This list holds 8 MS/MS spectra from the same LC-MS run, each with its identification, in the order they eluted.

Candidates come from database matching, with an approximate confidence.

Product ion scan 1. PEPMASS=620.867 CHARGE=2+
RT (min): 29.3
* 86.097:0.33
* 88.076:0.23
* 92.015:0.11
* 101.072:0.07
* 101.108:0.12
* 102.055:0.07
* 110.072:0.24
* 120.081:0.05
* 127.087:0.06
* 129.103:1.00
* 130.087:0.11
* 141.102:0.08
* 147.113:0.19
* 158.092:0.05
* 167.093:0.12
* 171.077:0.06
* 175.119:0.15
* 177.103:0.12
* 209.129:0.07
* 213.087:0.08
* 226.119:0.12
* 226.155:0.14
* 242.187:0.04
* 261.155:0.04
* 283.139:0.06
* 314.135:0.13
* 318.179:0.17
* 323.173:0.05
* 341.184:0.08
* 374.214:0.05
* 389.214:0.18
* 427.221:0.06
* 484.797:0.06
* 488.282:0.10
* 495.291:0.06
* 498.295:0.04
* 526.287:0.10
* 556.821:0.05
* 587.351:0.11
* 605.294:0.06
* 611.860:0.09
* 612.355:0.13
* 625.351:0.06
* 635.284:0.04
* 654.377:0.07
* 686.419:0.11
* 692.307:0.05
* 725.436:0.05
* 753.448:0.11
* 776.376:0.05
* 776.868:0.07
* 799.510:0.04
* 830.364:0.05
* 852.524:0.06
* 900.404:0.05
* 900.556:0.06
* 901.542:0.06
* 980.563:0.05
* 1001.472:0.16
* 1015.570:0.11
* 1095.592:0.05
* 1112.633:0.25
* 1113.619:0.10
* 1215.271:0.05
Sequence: KPDTIVVVAGNK (confidence 0.99)
Share of listed intensity explained: 62% | Bonds covered: 11 of 11 | Precursor neutral mass: 1239.719 Da
Fragment matches:
* 86.097:0.33 imm(L/I)
* 88.076:0.23 unknown
* 92.015:0.11 unknown
* 101.072:0.07 unknown
* 101.108:0.12 a1
* 102.055:0.07 unknown
* 110.072:0.24 unknown
* 120.081:0.05 unknown
* 127.087:0.06 unknown
* 129.103:1.00 y1-H2O
* 130.087:0.11 y1-NH3
* 141.102:0.08 unknown
* 147.113:0.19 y1
* 158.092:0.05 unknown
* 167.093:0.12 unknown
* 171.077:0.06 unknown
* 175.119:0.15 unknown
* 177.103:0.12 unknown
* 209.129:0.07 b2-NH3
* 213.087:0.08 int. PD
* 226.119:0.12 unknown
* 226.155:0.14 b2
* 242.187:0.04 unknown
* 261.155:0.04 y2
* 283.139:0.06 unknown
* 314.135:0.13 int. PDT
* 318.179:0.17 y3
* 323.173:0.05 b3-H2O
* 341.184:0.08 b3
* 374.214:0.05 unknown
* 389.214:0.18 y4
* 427.221:0.06 int. PDTI
* 484.797:0.06 unknown
* 488.282:0.10 y5
* 495.291:0.06 unknown
* 498.295:0.04 unknown
* 526.287:0.10 int. PDTIV
* 556.821:0.05 y11^2
* 587.351:0.11 y6
* 605.294:0.06 unknown
* 611.860:0.09 p-H2O^2
* 612.355:0.13 p-NH3^2
* 625.351:0.06 int. PDTIVV
* 635.284:0.04 unknown
* 654.377:0.07 b6
* 686.419:0.11 y7
* 692.307:0.05 unknown
* 725.436:0.05 unknown
* 753.448:0.11 b7
* 776.376:0.05 unknown
* 776.868:0.07 unknown
* 799.510:0.04 y8
* 830.364:0.05 unknown
* 852.524:0.06 b8
* 900.404:0.05 unknown
* 900.556:0.06 y9
* 901.542:0.06 unknown
* 980.563:0.05 b10
* 1001.472:0.16 unknown
* 1015.570:0.11 y10
* 1095.592:0.05 y11-NH3
* 1112.633:0.25 y11
* 1113.619:0.10 unknown
* 1215.271:0.05 unknown

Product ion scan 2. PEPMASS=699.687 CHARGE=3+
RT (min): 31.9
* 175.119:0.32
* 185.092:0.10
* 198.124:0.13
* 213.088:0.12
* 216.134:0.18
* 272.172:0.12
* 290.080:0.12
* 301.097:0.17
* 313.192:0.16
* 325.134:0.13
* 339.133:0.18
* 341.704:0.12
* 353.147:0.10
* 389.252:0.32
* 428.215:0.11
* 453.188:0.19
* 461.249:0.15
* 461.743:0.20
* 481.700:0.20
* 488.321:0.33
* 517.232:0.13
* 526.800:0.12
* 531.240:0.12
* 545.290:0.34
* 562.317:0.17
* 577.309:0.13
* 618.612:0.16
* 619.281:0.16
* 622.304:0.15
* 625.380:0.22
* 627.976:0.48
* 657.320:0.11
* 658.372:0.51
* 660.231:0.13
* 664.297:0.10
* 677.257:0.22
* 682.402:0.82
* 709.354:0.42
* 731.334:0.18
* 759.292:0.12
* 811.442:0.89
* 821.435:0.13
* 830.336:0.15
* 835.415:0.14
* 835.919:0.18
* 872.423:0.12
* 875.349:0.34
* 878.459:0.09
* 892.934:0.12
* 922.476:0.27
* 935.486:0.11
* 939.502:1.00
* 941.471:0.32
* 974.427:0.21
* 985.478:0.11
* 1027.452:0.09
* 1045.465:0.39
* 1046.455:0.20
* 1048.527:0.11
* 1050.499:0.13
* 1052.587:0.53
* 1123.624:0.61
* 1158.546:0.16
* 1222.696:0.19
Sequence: KSPDGTC[+57.0215]EVALQEGHVTLR (confidence 0.99)
Share of listed intensity explained: 60% | Bonds covered: 13 of 18 | Precursor neutral mass: 2096.039 Da
Fragment matches:
* 175.119:0.32 y1
* 185.092:0.10 int. SP
* 198.124:0.13 b2-H2O
* 213.088:0.12 int. PD
* 216.134:0.18 b2
* 272.172:0.12 unknown
* 290.080:0.12 int. C[+57.0215]E
* 301.097:0.17 unknown
* 313.192:0.16 unknown
* 325.134:0.13 unknown
* 339.133:0.18 unknown
* 341.704:0.12 y6^2
* 353.147:0.10 unknown
* 389.252:0.32 y3
* 428.215:0.11 b4
* 453.188:0.19 unknown
* 461.249:0.15 y8-H2O^2
* 461.743:0.20 y8-NH3^2
* 481.700:0.20 unknown
* 488.321:0.33 y4
* 517.232:0.13 unknown
* 526.800:0.12 y9^2
* 531.240:0.12 unknown
* 545.290:0.34 unknown
* 562.317:0.17 y10^2
* 577.309:0.13 unknown
* 618.612:0.16 unknown
* 619.281:0.16 unknown
* 622.304:0.15 unknown
* 625.380:0.22 y5
* 627.976:0.48 y17^3
* 657.320:0.11 unknown
* 658.372:0.51 unknown
* 660.231:0.13 int. PDGTC[+57.0215]E
* 664.297:0.10 unknown
* 677.257:0.22 unknown
* 682.402:0.82 y6
* 709.354:0.42 unknown
* 731.334:0.18 unknown
* 759.292:0.12 unknown
* 811.442:0.89 y7
* 821.435:0.13 unknown
* 830.336:0.15 unknown
* 835.415:0.14 y15^2
* 835.919:0.18 y15^2+i
* 872.423:0.12 unknown
* 875.349:0.34 unknown
* 878.459:0.09 unknown
* 892.934:0.12 y16^2
* 922.476:0.27 y8-NH3
* 935.486:0.11 unknown
* 939.502:1.00 y8
* 941.471:0.32 unknown
* 974.427:0.21 b9
* 985.478:0.11 unknown
* 1027.452:0.09 b10-H2O
* 1045.465:0.39 b10
* 1046.455:0.20 unknown
* 1048.527:0.11 unknown
* 1050.499:0.13 unknown
* 1052.587:0.53 y9
* 1123.624:0.61 y10
* 1158.546:0.16 b11
* 1222.696:0.19 y11

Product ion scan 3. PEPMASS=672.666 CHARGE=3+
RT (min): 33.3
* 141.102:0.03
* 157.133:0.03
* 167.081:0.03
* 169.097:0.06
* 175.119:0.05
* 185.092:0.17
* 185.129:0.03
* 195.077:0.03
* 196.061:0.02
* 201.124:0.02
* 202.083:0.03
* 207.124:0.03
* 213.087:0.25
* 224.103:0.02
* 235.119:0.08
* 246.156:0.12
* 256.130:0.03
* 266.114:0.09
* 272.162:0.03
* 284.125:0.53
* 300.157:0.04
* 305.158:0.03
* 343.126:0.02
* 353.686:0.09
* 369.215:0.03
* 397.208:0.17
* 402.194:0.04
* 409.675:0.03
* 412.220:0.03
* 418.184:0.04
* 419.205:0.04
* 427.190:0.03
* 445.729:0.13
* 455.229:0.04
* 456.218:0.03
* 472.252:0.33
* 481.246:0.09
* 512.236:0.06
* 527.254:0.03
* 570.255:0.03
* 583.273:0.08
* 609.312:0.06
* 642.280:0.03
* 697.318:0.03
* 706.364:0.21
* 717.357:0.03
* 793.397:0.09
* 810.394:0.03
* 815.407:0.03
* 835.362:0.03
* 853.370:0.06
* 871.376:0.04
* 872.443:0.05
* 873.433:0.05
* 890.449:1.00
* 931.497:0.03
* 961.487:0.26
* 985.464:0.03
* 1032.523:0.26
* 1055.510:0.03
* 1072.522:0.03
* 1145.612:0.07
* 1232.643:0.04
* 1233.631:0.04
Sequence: DPALDANSSLAAPSPHPEAR (confidence 0.99)
Share of listed intensity explained: 89% | Bonds covered: 17 of 19 | Precursor neutral mass: 2014.976 Da
Fragment matches:
* 141.102:0.03 int. PA-CO
* 157.133:0.03 int. AL-CO
* 167.081:0.03 unknown
* 169.097:0.06 int. PA
* 175.119:0.05 y1
* 185.092:0.17 a2
* 185.129:0.03 int. AL
* 195.077:0.03 b2-H2O
* 196.061:0.02 unknown
* 201.124:0.02 int. SL
* 202.083:0.03 int. NS
* 207.124:0.03 int. PH-CO
* 213.087:0.25 b2
* 224.103:0.02 unknown
* 235.119:0.08 int. PH
* 246.156:0.12 y2
* 256.130:0.03 a3
* 266.114:0.09 b3-H2O
* 272.162:0.03 int. SLA
* 284.125:0.53 b3
* 300.157:0.04 int. ALD
* 305.158:0.03 y5^2
* 343.126:0.02 unknown
* 353.686:0.09 y6^2
* 369.215:0.03 a4
* 397.208:0.17 b4
* 402.194:0.04 unknown
* 409.675:0.03 unknown
* 412.220:0.03 unknown
* 418.184:0.04 unknown
* 419.205:0.04 int. PSPH
* 427.190:0.03 unknown
* 445.729:0.13 y8^2
* 455.229:0.04 y4-NH3
* 456.218:0.03 unknown
* 472.252:0.33 y4
* 481.246:0.09 y9^2
* 512.236:0.06 b5
* 527.254:0.03 unknown
* 570.255:0.03 unknown
* 583.273:0.08 b6
* 609.312:0.06 y5
* 642.280:0.03 unknown
* 697.318:0.03 b7
* 706.364:0.21 y6
* 717.357:0.03 y14^2
* 793.397:0.09 y7
* 810.394:0.03 y16^2
* 815.407:0.03 unknown
* 835.362:0.03 unknown
* 853.370:0.06 b9-H2O
* 871.376:0.04 b9
* 872.443:0.05 y8-H2O
* 873.433:0.05 unknown
* 890.449:1.00 y8
* 931.497:0.03 unknown
* 961.487:0.26 y9
* 985.464:0.03 unknown
* 1032.523:0.26 y10
* 1055.510:0.03 b11
* 1072.522:0.03 unknown
* 1145.612:0.07 y11
* 1232.643:0.04 y12
* 1233.631:0.04 unknown

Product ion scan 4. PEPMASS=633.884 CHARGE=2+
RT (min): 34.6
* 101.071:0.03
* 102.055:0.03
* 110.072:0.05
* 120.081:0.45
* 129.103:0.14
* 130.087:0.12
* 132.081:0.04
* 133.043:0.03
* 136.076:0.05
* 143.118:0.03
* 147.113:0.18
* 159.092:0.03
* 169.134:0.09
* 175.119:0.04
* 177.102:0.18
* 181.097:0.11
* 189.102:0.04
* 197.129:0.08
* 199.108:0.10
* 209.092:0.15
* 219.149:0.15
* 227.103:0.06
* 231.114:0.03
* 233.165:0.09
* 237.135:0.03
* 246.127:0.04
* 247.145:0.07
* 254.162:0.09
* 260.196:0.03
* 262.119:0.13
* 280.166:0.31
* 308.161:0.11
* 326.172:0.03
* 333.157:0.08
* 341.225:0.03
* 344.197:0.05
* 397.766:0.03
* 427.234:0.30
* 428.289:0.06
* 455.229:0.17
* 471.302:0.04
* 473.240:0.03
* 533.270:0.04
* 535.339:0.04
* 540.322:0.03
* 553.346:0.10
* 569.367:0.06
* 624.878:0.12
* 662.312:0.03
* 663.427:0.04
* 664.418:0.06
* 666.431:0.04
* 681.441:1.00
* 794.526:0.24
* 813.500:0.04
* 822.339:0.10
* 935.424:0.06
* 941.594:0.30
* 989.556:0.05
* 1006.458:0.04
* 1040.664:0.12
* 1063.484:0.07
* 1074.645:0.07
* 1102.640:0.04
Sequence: EPVFIPRPAIK (confidence 0.99)
Share of listed intensity explained: 65% | Bonds covered: 8 of 10 | Precursor neutral mass: 1265.753 Da
Fragment matches:
* 101.071:0.03 unknown
* 102.055:0.03 a1
* 110.072:0.05 unknown
* 120.081:0.45 imm(F)
* 129.103:0.14 y1-H2O
* 130.087:0.12 y1-NH3
* 132.081:0.04 unknown
* 133.043:0.03 unknown
* 136.076:0.05 unknown
* 143.118:0.03 unknown
* 147.113:0.18 y1
* 159.092:0.03 unknown
* 169.134:0.09 int. PV-CO
* 175.119:0.04 unknown
* 177.102:0.18 unknown
* 181.097:0.11 unknown
* 189.102:0.04 unknown
* 197.129:0.08 int. PV
* 199.108:0.10 a2
* 209.092:0.15 b2-H2O
* 219.149:0.15 int. VF-CO
* 227.103:0.06 b2
* 231.114:0.03 unknown
* 233.165:0.09 unknown
* 237.135:0.03 unknown
* 246.127:0.04 unknown
* 247.145:0.07 int. VF
* 254.162:0.09 int. PR
* 260.196:0.03 y2
* 262.119:0.13 unknown
* 280.166:0.31 unknown
* 308.161:0.11 b3-H2O
* 326.172:0.03 b3
* 333.157:0.08 unknown
* 341.225:0.03 y6^2
* 344.197:0.05 int. PVF
* 397.766:0.03 y7^2
* 427.234:0.30 unknown
* 428.289:0.06 y4
* 455.229:0.17 b4-H2O
* 471.302:0.04 y8^2
* 473.240:0.03 b4
* 533.270:0.04 unknown
* 535.339:0.04 int. PRPAI
* 540.322:0.03 unknown
* 553.346:0.10 unknown
* 569.367:0.06 y10^2
* 624.878:0.12 p-H2O^2
* 662.312:0.03 unknown
* 663.427:0.04 unknown
* 664.418:0.06 y6-NH3
* 666.431:0.04 unknown
* 681.441:1.00 y6
* 794.526:0.24 y7
* 813.500:0.04 unknown
* 822.339:0.10 unknown
* 935.424:0.06 unknown
* 941.594:0.30 y8
* 989.556:0.05 b9-H2O
* 1006.458:0.04 unknown
* 1040.664:0.12 y9
* 1063.484:0.07 unknown
* 1074.645:0.07 unknown
* 1102.640:0.04 b10-H2O

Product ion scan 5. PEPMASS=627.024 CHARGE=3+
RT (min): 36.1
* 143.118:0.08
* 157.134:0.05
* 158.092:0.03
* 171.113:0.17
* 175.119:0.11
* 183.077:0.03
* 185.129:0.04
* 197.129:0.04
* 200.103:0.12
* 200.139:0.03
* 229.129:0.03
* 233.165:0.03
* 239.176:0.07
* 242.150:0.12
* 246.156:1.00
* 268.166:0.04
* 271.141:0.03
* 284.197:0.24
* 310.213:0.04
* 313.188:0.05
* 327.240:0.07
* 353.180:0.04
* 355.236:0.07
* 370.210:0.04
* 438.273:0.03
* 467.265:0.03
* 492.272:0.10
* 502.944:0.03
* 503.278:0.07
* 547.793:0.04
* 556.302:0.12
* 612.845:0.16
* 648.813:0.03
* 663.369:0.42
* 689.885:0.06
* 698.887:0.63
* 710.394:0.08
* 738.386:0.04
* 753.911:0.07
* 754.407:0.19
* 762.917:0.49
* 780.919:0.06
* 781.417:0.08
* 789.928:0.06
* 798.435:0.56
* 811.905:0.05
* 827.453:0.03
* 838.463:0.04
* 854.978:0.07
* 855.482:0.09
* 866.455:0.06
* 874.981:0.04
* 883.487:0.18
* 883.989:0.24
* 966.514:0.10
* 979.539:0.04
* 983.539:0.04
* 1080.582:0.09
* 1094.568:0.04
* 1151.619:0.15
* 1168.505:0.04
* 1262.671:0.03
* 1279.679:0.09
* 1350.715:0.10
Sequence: LGLAQATLQGAGAPLRDAR (confidence 0.99)
Share of listed intensity explained: 81% | Bonds covered: 12 of 18 | Precursor neutral mass: 1878.050 Da
Fragment matches:
* 143.118:0.08 a2
* 157.134:0.05 int. LA-CO
* 158.092:0.03 y1-NH3
* 171.113:0.17 b2
* 175.119:0.11 y1
* 183.077:0.03 unknown
* 185.129:0.04 int. LA
* 197.129:0.04 unknown
* 200.103:0.12 int. AQ
* 200.139:0.03 unknown
* 229.129:0.03 y2-NH3
* 233.165:0.03 unknown
* 239.176:0.07 unknown
* 242.150:0.12 int. LQ
* 246.156:1.00 y2
* 268.166:0.04 unknown
* 271.141:0.03 int. AQA
* 284.197:0.24 b3
* 310.213:0.04 unknown
* 313.188:0.05 int. LAQ
* 327.240:0.07 a4
* 353.180:0.04 unknown
* 355.236:0.07 b4
* 370.210:0.04 int. GLAQ
* 438.273:0.03 unknown
* 467.265:0.03 unknown
* 492.272:0.10 y10^2
* 502.944:0.03 unknown
* 503.278:0.07 unknown
* 547.793:0.04 y11-NH3^2
* 556.302:0.12 y11^2
* 612.845:0.16 y12^2
* 648.813:0.03 unknown
* 663.369:0.42 y13^2
* 689.885:0.06 y14-H2O^2
* 698.887:0.63 y14^2
* 710.394:0.08 y6-NH3
* 738.386:0.04 unknown
* 753.911:0.07 y15-H2O^2
* 754.407:0.19 y15-NH3^2
* 762.917:0.49 y15^2
* 780.919:0.06 unknown
* 781.417:0.08 unknown
* 789.928:0.06 y16-NH3^2
* 798.435:0.56 y16^2
* 811.905:0.05 unknown
* 827.453:0.03 unknown
* 838.463:0.04 unknown
* 854.978:0.07 y17^2
* 855.482:0.09 y8
* 866.455:0.06 unknown
* 874.981:0.04 y18-NH3^2
* 883.487:0.18 y18^2
* 883.989:0.24 y18^2+i
* 966.514:0.10 y10-NH3
* 979.539:0.04 unknown
* 983.539:0.04 y10
* 1080.582:0.09 unknown
* 1094.568:0.04 y11-NH3
* 1151.619:0.15 unknown
* 1168.505:0.04 unknown
* 1262.671:0.03 unknown
* 1279.679:0.09 unknown
* 1350.715:0.10 unknown

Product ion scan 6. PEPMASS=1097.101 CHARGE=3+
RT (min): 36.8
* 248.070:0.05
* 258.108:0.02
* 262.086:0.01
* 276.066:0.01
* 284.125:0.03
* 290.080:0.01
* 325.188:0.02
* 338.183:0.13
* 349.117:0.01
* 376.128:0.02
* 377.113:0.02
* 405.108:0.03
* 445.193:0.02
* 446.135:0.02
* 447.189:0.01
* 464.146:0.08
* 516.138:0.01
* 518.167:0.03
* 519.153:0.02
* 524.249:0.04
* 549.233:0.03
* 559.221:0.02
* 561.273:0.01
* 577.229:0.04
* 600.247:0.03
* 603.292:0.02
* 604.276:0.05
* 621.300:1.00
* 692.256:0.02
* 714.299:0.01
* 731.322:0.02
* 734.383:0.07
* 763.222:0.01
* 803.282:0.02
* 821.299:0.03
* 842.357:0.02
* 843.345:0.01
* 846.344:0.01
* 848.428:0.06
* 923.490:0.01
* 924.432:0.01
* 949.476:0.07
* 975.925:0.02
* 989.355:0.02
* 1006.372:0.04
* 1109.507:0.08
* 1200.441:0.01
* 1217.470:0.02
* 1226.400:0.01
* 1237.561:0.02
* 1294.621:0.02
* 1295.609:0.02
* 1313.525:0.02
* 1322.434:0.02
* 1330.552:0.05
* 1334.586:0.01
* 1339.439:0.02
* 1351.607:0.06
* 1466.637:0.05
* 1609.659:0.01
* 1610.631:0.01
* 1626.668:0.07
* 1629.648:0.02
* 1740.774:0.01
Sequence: SC[+57.0215]TDIDEC[+57.0215]EDNPNIC[+57.0215]DGGQC[+57.0215]TNIPGEYR (confidence 0.99)
Share of listed intensity explained: 83% | Bonds covered: 18 of 27 | Precursor neutral mass: 3288.281 Da
Fragment matches:
* 248.070:0.05 b2
* 258.108:0.02 unknown
* 262.086:0.01 int. C[+57.0215]T
* 276.066:0.01 int. C[+57.0215]D
* 284.125:0.03 int. PGE
* 290.080:0.01 int. EC[+57.0215]
* 325.188:0.02 int. PNI
* 338.183:0.13 y2
* 349.117:0.01 b3
* 376.128:0.02 int. C[+57.0215]TN
* 377.113:0.02 int. C[+57.0215]TD
* 405.108:0.03 int. DEC[+57.0215]
* 445.193:0.02 int. TDID
* 446.135:0.02 b4-H2O
* 447.189:0.01 int. PGEY
* 464.146:0.08 b4
* 516.138:0.01 unknown
* 518.167:0.03 unknown
* 519.153:0.02 int. C[+57.0215]EDN
* 524.249:0.04 y4
* 549.233:0.03 a5
* 559.221:0.02 b5-H2O
* 561.273:0.01 unknown
* 577.229:0.04 b5
* 600.247:0.03 int. PNIC[+57.0215]D
* 603.292:0.02 y5-H2O
* 604.276:0.05 y5-NH3
* 621.300:1.00 y5
* 692.256:0.02 b6
* 714.299:0.01 unknown
* 731.322:0.02 unknown
* 734.383:0.07 y6
* 763.222:0.01 unknown
* 803.282:0.02 b7-H2O
* 821.299:0.03 b7
* 842.357:0.02 unknown
* 843.345:0.01 unknown
* 846.344:0.01 unknown
* 848.428:0.06 y7
* 923.490:0.01 unknown
* 924.432:0.01 unknown
* 949.476:0.07 y8
* 975.925:0.02 y17^2
* 989.355:0.02 unknown
* 1006.372:0.04 unknown
* 1109.507:0.08 y9
* 1200.441:0.01 unknown
* 1217.470:0.02 unknown
* 1226.400:0.01 unknown
* 1237.561:0.02 y10
* 1294.621:0.02 unknown
* 1295.609:0.02 unknown
* 1313.525:0.02 unknown
* 1322.434:0.02 unknown
* 1330.552:0.05 unknown
* 1334.586:0.01 y12-NH3
* 1339.439:0.02 b11
* 1351.607:0.06 y12
* 1466.637:0.05 y13
* 1609.659:0.01 unknown
* 1610.631:0.01 unknown
* 1626.668:0.07 y14
* 1629.648:0.02 unknown
* 1740.774:0.01 unknown

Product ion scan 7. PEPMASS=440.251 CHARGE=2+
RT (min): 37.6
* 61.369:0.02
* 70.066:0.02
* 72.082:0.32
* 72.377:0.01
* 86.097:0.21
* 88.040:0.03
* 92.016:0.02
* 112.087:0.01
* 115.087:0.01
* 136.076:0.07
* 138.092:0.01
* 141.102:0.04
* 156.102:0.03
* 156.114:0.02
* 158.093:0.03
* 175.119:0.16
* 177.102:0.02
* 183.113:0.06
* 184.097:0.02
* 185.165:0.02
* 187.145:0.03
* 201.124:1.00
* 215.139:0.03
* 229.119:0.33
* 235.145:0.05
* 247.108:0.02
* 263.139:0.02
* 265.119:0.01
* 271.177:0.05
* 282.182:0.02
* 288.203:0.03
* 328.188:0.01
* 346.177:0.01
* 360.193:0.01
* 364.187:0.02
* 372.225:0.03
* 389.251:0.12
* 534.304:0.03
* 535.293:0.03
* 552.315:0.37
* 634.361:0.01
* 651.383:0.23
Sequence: DLVYTLR (confidence 0.99)
Share of listed intensity explained: 91% | Bonds covered: 5 of 6 | Precursor neutral mass: 878.487 Da
Fragment matches:
* 61.369:0.02 unknown
* 70.066:0.02 unknown
* 72.082:0.32 imm(V)
* 72.377:0.01 unknown
* 86.097:0.21 imm(L/I)
* 88.040:0.03 a1
* 92.016:0.02 unknown
* 112.087:0.01 imm(R-NH3)
* 115.087:0.01 unknown
* 136.076:0.07 imm(Y)
* 138.092:0.01 unknown
* 141.102:0.04 unknown
* 156.102:0.03 unknown
* 156.114:0.02 unknown
* 158.093:0.03 y1-NH3
* 175.119:0.16 y1
* 177.102:0.02 unknown
* 183.113:0.06 unknown
* 184.097:0.02 unknown
* 185.165:0.02 unknown
* 187.145:0.03 int. TL-CO
* 201.124:1.00 a2
* 215.139:0.03 int. TL
* 229.119:0.33 b2
* 235.145:0.05 int. VY-CO
* 247.108:0.02 int. YT-H2O
* 263.139:0.02 int. VY
* 265.119:0.01 int. YT
* 271.177:0.05 y2-NH3
* 282.182:0.02 unknown
* 288.203:0.03 y2
* 328.188:0.01 b3
* 346.177:0.01 int. VYT-H2O
* 360.193:0.01 unknown
* 364.187:0.02 int. VYT
* 372.225:0.03 y3-NH3
* 389.251:0.12 y3
* 534.304:0.03 y4-H2O
* 535.293:0.03 y4-NH3
* 552.315:0.37 y4
* 634.361:0.01 y5-NH3
* 651.383:0.23 y5

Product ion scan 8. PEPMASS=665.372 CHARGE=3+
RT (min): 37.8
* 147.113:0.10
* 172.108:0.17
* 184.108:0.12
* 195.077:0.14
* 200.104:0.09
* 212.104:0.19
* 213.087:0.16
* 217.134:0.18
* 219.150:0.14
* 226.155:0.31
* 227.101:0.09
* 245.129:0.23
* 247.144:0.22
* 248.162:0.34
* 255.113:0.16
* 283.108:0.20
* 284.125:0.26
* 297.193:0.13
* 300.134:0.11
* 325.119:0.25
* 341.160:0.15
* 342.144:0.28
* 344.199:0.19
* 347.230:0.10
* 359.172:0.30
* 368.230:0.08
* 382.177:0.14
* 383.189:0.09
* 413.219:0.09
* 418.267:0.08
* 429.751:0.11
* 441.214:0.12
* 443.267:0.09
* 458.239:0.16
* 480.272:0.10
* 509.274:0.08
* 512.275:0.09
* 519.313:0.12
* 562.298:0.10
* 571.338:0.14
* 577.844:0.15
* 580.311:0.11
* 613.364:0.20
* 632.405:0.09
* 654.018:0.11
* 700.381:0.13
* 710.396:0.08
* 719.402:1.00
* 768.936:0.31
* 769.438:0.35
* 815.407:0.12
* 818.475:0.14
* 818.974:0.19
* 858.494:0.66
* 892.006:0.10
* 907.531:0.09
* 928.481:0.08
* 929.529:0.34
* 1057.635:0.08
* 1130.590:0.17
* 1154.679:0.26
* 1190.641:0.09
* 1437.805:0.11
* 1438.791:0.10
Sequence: NPFVVPDAPKAPEITAVTK (confidence 0.99)
Share of listed intensity explained: 78% | Bonds covered: 15 of 18 | Precursor neutral mass: 1993.094 Da
Fragment matches:
* 147.113:0.10 y1
* 172.108:0.17 unknown
* 184.108:0.12 a2
* 195.077:0.14 b2-NH3
* 200.104:0.09 unknown
* 212.104:0.19 b2
* 213.087:0.16 int. PD
* 217.134:0.18 int. PF-CO
* 219.150:0.14 int. FV-CO
* 226.155:0.31 int. PK
* 227.101:0.09 int. PE
* 245.129:0.23 int. PF
* 247.144:0.22 int. FV
* 248.162:0.34 y2
* 255.113:0.16 unknown
* 283.108:0.20 unknown
* 284.125:0.26 int. PDA
* 297.193:0.13 int. APK
* 300.134:0.11 unknown
* 325.119:0.25 unknown
* 341.160:0.15 b3-H2O
* 342.144:0.28 b3-NH3
* 344.199:0.19 int. PFV
* 347.230:0.10 y3
* 359.172:0.30 b3
* 368.230:0.08 int. APKA
* 382.177:0.14 unknown
* 383.189:0.09 unknown
* 413.219:0.09 unknown
* 418.267:0.08 y4
* 429.751:0.11 y8^2
* 441.214:0.12 b4-NH3
* 443.267:0.09 int. PFVV
* 458.239:0.16 b4
* 480.272:0.10 unknown
* 509.274:0.08 int. PDAPK
* 512.275:0.09 int. PEITA
* 519.313:0.12 y5
* 562.298:0.10 unknown
* 571.338:0.14 unknown
* 577.844:0.15 y11^2
* 580.311:0.11 int. PDAPKA
* 613.364:0.20 y12^2
* 632.405:0.09 y6
* 654.018:0.11 unknown
* 700.381:0.13 unknown
* 710.396:0.08 y14-H2O^2
* 719.402:1.00 y14^2
* 768.936:0.31 y15^2
* 769.438:0.35 y15^2+i
* 815.407:0.12 unknown
* 818.475:0.14 y16^2
* 818.974:0.19 y16^2+i
* 858.494:0.66 y8
* 892.006:0.10 y17^2
* 907.531:0.09 unknown
* 928.481:0.08 unknown
* 929.529:0.34 y9
* 1057.635:0.08 y10
* 1130.590:0.17 unknown
* 1154.679:0.26 y11
* 1190.641:0.09 unknown
* 1437.805:0.11 y14
* 1438.791:0.10 unknown

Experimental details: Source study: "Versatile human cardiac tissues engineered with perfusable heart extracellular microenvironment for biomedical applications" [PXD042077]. Species of origin: Sus scrofa domesticus. Sample details: material: decellularized heart extracellular matrix hydrogel. Proteins were subjected to digestion with trypsin. MS instrument: Q Exactive HF | fragmentation: HCD.